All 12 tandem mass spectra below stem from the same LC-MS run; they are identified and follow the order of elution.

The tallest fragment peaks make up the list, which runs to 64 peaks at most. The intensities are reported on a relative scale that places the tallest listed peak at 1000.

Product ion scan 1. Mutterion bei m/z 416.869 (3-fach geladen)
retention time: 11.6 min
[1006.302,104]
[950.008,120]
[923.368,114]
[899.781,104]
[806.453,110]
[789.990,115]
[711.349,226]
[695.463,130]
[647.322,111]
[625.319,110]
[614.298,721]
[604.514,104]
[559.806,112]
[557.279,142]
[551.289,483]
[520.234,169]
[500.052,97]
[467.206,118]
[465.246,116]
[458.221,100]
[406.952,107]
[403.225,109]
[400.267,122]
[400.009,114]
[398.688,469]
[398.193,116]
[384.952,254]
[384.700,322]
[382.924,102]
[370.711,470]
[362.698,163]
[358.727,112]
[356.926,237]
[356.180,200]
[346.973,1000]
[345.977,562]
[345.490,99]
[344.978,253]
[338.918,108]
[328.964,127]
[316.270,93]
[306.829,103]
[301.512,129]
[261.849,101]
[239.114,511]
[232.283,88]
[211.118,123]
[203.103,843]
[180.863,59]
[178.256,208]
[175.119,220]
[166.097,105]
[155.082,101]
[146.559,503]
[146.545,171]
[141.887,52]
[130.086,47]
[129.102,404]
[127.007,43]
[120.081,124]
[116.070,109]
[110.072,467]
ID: HTPMAPGGSTHR - high, 99%
Explained intensity: 22% | Source protein: ARF GTPase-activating protein GIT1 (GIT1, Q9Y2X7) | Organism: Homo sapiens | Measured neutral mass: 1247.585 Da | Order not shown by the fragments: H1-T2, P3-M4, G8-H11
Marked peaks:
y1 175.119
y5 557.279
y6 614.298
y7 711.349
y7 2+ 356.180
b2 239.114
b4 467.206
b5-H2O 520.234
a2 211.118
immonium H 110.072

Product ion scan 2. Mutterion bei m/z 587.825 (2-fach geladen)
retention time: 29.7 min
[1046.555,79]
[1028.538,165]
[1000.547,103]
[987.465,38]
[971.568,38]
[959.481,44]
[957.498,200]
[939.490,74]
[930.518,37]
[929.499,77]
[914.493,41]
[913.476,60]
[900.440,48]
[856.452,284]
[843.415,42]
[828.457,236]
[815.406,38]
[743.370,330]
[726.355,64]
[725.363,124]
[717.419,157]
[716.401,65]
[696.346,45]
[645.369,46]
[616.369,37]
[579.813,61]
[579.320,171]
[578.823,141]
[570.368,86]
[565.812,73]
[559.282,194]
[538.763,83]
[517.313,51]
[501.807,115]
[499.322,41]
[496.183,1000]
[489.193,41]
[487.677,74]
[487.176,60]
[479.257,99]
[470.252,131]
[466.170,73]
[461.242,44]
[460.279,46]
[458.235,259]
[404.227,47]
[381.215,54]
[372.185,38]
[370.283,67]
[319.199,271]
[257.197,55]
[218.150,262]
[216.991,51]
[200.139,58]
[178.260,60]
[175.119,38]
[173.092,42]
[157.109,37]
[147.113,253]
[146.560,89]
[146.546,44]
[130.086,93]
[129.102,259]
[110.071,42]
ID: RVSDTPSITAK - high, 99%
Explained intensity: 57% | Source protein: Dual E2 ubiquitin-conjugating enzyme/E3 ubiquitin-protein ligase BIRC6 (BIRC6, Q9NR09) | Organism: Homo sapiens | Measured neutral mass: 1173.635 Da | Order not shown by the fragments: R1-D4, P6-S7
Marked peaks:
y1 147.113
y2 218.150
y3 319.199
y6 616.369
y7 717.419
b4 458.235
b5 559.282
b7 743.370
b7 2+ 372.185
b8 856.452
b9 957.498
b9 2+ 479.257
b10 1028.538
y1-H2O 129.102
y1-NH3 130.086
y2-H2O 200.139
y8-NH3 815.406
y10-H2O 1000.547
b7-H2O 725.363
b7-NH3 726.355
b9-H2O 939.490
b9-H2O 2+ 470.252
a8 828.457
precursor-H2O 2+ 578.823
precursor-NH3 2+ 579.320
internal-TA 173.092

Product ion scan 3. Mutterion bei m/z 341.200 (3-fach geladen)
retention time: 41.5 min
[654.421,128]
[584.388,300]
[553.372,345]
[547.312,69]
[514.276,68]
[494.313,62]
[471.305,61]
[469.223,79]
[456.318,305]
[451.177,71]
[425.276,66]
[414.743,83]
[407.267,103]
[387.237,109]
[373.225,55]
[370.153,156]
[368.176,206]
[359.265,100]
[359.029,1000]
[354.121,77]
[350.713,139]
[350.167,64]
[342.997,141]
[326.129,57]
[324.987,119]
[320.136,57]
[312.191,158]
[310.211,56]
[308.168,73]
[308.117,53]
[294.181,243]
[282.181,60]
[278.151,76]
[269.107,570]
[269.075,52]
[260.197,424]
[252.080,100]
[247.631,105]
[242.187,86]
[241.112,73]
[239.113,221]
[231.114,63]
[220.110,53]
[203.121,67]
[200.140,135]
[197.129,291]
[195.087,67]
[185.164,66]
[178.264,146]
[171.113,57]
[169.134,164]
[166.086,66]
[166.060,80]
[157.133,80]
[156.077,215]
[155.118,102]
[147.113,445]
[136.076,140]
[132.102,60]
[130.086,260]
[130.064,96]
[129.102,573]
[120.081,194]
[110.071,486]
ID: VMHTPPVLK - high, 99%
Explained intensity: 42% | Source protein: Proliferation marker protein Ki-67 (MKI67, P46013) | Organism: Homo sapiens | Measured neutral mass: 1020.578 Da | Order not shown by the fragments: V1-M2
Marked peaks:
y1 147.113
y2 260.197
y3 359.265
y4 456.318
y5 553.372
y6 654.421
b2 231.114
b3 368.176
b4 469.223
y1-H2O 129.102
y1-NH3 130.086
y2-H2O 242.187
y7-H2O 2+ 387.237
b3-H2O 350.167
a2 203.121
internal-PPV 294.181
internal-PVL 310.211
internal-MHT 370.153
internal-PPVL 407.267
immonium H 110.071

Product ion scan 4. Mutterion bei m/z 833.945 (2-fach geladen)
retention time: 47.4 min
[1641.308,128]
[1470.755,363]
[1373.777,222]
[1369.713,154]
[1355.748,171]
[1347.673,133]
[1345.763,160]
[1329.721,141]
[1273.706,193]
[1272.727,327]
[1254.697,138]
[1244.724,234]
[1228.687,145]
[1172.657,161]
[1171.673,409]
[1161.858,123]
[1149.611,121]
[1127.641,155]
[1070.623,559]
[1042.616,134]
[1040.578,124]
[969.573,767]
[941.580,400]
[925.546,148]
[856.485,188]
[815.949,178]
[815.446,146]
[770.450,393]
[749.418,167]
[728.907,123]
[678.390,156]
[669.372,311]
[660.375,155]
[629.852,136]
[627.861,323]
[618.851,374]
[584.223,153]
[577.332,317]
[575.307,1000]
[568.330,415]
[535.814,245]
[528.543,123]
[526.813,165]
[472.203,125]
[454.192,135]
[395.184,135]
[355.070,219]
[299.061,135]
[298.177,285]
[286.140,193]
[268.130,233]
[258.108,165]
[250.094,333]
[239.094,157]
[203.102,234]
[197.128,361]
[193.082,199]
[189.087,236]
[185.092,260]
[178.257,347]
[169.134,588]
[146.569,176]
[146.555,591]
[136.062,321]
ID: PVTVTRTTITTTTTSS - high, 99%
Explained intensity: 42% | Source protein: Myeloid-associated differentiation marker (MYADM, Q96S97) | Organism: Homo sapiens | Measured neutral mass: 1665.875 Da | Order not shown by the fragments: P1-V2, V4-T8
Marked peaks:
y2 193.082
y4 395.184
y13 1369.713
y14 1470.755
b2 197.128
b3 298.177
b8 856.485
b9 969.573
b10 1070.623
b10 2+ 535.814
b11 1171.673
b12 1272.727
b13 1373.777
b10-H2O 2+ 526.813
b11-H2O 2+ 577.332
b12-H2O 1254.697
b12-H2O 2+ 627.861
b13-H2O 1355.748
b13-H2O 2+ 678.390
b14-H2O 2+ 728.907
a2 169.134
a9 941.580
a12 1244.724

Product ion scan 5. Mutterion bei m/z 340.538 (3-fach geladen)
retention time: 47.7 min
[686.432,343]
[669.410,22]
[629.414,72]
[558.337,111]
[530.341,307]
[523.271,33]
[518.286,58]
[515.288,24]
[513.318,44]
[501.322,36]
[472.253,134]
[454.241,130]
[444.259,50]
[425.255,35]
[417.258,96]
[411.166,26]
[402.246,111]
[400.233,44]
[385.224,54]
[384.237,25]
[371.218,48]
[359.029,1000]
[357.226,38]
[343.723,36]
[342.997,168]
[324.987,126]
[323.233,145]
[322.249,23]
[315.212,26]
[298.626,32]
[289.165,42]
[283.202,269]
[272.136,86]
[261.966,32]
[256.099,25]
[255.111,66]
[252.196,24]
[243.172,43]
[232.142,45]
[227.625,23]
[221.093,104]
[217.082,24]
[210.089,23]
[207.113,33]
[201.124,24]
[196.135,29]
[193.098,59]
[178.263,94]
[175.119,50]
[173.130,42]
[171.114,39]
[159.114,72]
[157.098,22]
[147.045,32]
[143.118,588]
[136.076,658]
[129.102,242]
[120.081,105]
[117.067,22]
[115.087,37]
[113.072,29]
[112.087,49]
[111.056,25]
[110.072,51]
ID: GIYGVLNRK - high, 99%
Explained intensity: 42% | Source protein: Elongation factor 2 (EEF2, P13639) | Organism: Homo sapiens | Measured neutral mass: 1018.592 Da | Order not shown by the fragments: G1-I2, N7-K9
Marked peaks:
y3 417.258
y4 530.341
y5 629.414
y5 2+ 315.212
y6 686.432
y6 2+ 343.723
y7 2+ 425.255
b2 171.114
y1-H2O 129.102
y3-NH3 400.233
y4-NH3 513.318
y6-NH3 669.410
b5-H2O 472.253
a2 143.118
internal-LNR 384.237
immonium R-NH3 112.087
immonium Y 136.076

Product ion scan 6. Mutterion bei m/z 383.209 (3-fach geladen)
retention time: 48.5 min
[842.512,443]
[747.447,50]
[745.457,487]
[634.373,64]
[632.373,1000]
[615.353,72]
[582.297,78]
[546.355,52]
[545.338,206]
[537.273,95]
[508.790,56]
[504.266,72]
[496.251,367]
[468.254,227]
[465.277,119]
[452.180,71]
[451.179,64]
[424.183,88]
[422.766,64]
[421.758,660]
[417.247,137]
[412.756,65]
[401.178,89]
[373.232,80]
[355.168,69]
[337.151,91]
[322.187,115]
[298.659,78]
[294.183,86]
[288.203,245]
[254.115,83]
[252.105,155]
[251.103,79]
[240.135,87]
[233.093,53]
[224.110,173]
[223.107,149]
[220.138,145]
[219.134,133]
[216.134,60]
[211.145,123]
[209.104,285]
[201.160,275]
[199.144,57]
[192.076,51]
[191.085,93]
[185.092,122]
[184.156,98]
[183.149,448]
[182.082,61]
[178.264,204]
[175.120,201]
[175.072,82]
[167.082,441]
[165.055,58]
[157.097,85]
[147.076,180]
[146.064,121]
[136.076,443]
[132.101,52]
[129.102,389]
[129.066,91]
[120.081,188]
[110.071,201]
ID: MSSPLSKELR - high, 99%
Explained intensity: 36% | Measured neutral mass: 1146.605 Da | Order not shown by the fragments: none
Marked peaks:
y1 175.120
y2 288.203
y3 417.247
y4 545.338
y5 632.373
y6 745.457
y6 2+ 373.232
y7 842.512
y7 2+ 421.758
y8 2+ 465.277
y9 2+ 508.790
y5-NH3 615.353
y7-H2O 2+ 412.756
a2 191.085

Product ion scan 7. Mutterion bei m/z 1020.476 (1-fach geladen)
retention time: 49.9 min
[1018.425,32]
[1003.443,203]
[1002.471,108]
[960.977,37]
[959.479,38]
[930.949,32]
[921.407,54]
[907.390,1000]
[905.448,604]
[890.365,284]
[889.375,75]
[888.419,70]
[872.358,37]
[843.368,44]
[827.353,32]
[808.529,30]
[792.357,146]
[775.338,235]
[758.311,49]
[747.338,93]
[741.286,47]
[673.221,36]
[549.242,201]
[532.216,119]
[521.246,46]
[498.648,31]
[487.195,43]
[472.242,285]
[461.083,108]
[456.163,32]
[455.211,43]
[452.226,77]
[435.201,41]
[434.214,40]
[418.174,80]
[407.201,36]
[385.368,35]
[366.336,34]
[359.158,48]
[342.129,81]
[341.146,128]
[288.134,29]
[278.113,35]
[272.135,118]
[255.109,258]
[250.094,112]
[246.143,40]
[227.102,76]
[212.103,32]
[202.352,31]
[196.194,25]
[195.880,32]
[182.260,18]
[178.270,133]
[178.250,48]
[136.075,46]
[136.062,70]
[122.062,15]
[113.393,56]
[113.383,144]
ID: DRYNPENL - high, 99%
Explained intensity: 43% | Source protein: Eukaryotic translation initiation factor 3 subunit K (EIF3K, Q9UBQ5) | Organism: Homo sapiens | Measured neutral mass: 1019.469 Da | Order not shown by the fragments: P5-E6
Marked peaks:
y2 246.143
y4 472.242
y7 905.448
b2 272.135
b3 435.201
b4 549.242
b6 775.338
b7 889.375
y4-NH3 455.211
y7-NH3 888.419
b4-NH3 532.216
b6-NH3 758.311
b7-NH3 872.358
a3 407.201
a4 521.246
a6 747.338
precursor-H2O 1002.471
precursor-NH3 1003.443
internal-NPE 341.146
internal-RYN 434.214
immonium Y 136.075

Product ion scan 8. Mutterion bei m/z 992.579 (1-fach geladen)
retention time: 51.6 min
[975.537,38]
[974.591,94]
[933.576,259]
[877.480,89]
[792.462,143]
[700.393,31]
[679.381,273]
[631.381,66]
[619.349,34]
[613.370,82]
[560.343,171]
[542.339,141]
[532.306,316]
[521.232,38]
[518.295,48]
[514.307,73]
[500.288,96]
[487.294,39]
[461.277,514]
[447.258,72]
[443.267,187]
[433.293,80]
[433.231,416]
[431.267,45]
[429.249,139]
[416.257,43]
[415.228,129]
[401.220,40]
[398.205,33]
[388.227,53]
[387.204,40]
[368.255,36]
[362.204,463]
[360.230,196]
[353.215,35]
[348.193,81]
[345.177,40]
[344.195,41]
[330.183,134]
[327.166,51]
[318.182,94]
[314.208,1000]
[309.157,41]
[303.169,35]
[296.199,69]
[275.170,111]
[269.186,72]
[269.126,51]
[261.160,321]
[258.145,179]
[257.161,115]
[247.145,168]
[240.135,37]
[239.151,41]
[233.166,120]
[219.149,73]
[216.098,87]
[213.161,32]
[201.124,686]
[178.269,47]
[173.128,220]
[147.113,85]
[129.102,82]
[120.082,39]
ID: TVIFVASQK - high, 99%
Explained intensity: 71% | Source protein: Integrator complex subunit 7 (INTS7, Q9NVH2) | Organism: Homo sapiens | Measured neutral mass: 991.572 Da | Order not shown by the fragments: T1-V2
Marked peaks:
y1 147.113
y2 275.170
y3 362.204
y5 532.306
y6 679.381
y7 792.462
b2 201.124
b3 314.208
b4 461.277
b5 560.343
b6 631.381
y1-H2O 129.102
y2-H2O 257.161
y3-H2O 344.195
y4-H2O 415.228
b4-H2O 443.267
b5-H2O 542.339
b6-H2O 613.370
a2 173.128
internal-VI 213.161
internal-SQ 216.098
internal-FV-CO 219.149
internal-IF-CO 233.166
internal-VAS-H2O 240.135
internal-FV 247.145
internal-VAS 258.145
internal-IF 261.160
internal-FVA 318.182
internal-VIF 360.230
internal-IFVA 431.267
immonium F 120.082

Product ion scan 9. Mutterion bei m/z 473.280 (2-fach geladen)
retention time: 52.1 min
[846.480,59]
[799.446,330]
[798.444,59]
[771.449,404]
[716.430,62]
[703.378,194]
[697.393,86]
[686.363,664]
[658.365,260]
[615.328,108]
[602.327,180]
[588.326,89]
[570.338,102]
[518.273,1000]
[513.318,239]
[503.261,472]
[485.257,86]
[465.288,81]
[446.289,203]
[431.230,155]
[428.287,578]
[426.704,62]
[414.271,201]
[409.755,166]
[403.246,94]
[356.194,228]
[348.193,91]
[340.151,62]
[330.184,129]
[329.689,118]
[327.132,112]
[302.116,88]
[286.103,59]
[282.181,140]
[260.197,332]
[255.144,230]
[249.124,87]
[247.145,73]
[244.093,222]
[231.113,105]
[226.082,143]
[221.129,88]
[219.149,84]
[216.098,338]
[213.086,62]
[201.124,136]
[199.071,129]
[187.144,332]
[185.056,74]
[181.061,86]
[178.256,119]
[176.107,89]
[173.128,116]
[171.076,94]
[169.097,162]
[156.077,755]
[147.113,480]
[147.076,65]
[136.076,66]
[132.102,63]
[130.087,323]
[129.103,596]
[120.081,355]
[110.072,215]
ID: VFRDPALK - high, 99%
Explained intensity: 45% | Source protein: Large ribosomal subunit protein eL27 (RPL27, P61353) | Organism: Homo sapiens | Measured neutral mass: 944.545 Da | Order not shown by the fragments: none
Marked peaks:
y1 147.113
y2 260.197
y4 428.287
y7 846.480
b2 247.145
b3 403.246
b4 518.273
b5 615.328
b6 686.363
b7 799.446
y1-H2O 129.103
y1-NH3 130.087
a2 219.149
a6 658.365
a7 771.449
internal-PAL 282.181
immonium F 120.081

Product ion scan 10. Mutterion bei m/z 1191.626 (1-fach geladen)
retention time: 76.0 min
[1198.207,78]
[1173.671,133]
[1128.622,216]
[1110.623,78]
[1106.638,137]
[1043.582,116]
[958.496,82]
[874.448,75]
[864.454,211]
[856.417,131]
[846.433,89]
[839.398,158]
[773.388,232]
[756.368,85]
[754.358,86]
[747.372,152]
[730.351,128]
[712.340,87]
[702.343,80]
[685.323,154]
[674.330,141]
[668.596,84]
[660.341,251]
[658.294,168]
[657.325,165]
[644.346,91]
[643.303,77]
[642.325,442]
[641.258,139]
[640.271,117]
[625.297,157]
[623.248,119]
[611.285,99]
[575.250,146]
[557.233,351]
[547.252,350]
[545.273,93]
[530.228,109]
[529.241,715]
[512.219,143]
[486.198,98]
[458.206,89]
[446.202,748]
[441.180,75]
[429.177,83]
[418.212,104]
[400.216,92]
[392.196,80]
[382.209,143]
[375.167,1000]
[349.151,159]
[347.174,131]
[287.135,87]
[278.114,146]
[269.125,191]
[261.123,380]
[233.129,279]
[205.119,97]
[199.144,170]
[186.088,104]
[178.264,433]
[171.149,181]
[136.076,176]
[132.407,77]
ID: VVEPYNATLSV - fairly high, 90%
Explained intensity: 14% | Measured neutral mass: 1190.619 Da | Order not shown by the fragments: P4-N6, S10-V11
Marked peaks:
y2 205.119
y8 864.454
b2 199.144
b6 702.343
b7 773.388
b8 874.448
y8-H2O 846.433
b6-NH3 685.323
b7-NH3 756.368
b8-H2O 856.417
a2 171.149
immonium Y 136.076

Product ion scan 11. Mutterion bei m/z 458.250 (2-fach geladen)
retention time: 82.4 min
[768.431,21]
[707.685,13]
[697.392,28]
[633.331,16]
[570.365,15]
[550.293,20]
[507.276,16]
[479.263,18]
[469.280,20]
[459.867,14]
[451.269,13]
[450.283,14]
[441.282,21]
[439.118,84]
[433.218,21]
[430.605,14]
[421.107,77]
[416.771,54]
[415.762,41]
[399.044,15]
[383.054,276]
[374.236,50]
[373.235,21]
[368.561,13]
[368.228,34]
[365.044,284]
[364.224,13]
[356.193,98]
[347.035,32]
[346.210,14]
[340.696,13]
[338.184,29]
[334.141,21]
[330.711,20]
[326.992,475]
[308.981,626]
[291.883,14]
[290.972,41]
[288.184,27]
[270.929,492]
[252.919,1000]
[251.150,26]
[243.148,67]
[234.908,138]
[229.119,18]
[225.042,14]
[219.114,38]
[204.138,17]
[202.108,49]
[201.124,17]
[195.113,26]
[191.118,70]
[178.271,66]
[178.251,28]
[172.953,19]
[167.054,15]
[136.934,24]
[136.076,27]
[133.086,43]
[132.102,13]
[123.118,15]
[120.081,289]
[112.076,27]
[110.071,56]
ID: FADIIHSL - fairly high, 90%
Explained intensity: 14% | Source protein: Acyl-CoA (8-3)-desaturase (FADS1, O60427) | Organism: Homo sapiens | Measured neutral mass: 914.485 Da | Order not shown by the fragments: H6-S7
Marked peaks:
y1 132.102
y3 356.193
y4 469.280
y6 697.392
y7 768.431
b2 219.114
b3 334.141
y2-H2O 201.124
y3-H2O 338.184
y4-H2O 451.269
a2 191.118
immonium H 110.071
immonium F 120.081

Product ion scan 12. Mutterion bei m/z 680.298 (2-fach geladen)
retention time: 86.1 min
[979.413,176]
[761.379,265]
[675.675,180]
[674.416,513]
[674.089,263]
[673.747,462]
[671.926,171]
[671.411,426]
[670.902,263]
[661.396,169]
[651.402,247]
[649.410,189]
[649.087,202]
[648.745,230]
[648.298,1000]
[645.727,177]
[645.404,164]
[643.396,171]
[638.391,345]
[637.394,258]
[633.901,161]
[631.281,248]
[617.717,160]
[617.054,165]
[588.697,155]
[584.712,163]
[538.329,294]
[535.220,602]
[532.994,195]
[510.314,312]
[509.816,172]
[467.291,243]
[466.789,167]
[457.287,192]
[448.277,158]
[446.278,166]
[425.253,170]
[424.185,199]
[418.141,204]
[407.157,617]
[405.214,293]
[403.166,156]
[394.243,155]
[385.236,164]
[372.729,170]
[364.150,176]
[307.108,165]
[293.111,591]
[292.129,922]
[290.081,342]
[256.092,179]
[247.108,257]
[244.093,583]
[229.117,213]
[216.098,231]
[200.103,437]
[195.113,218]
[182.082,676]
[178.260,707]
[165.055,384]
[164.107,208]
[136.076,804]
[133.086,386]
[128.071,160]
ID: NEYQLIDCAQY - high, 99%
Explained intensity: 41% | Measured neutral mass: 1358.581 Da | Order not shown by the fragments: N1-E2, D7-C8, A9-Q10
Marked peaks:
y1 182.082
b2 244.093
b3 407.157
b4 535.220
b5 648.298
b6 761.379
b8 979.413
y2-H2O 292.129
y2-NH3 293.111
y3-NH3 364.150
b5-NH3 631.281
a2 216.098
internal-DCA 290.081
internal-IDCA 403.166
internal-YQL 405.214
internal-DCAQ 418.141
immonium Y 136.076

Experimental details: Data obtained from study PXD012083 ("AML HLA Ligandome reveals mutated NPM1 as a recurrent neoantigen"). Source species: Homo sapiens. Sample details: clinical group: acute myeloid leukemia; extract: HLA-bound peptides (immunoprecipitation). Enzyme field: none; sample not digested. Fragmentation was done with HCD.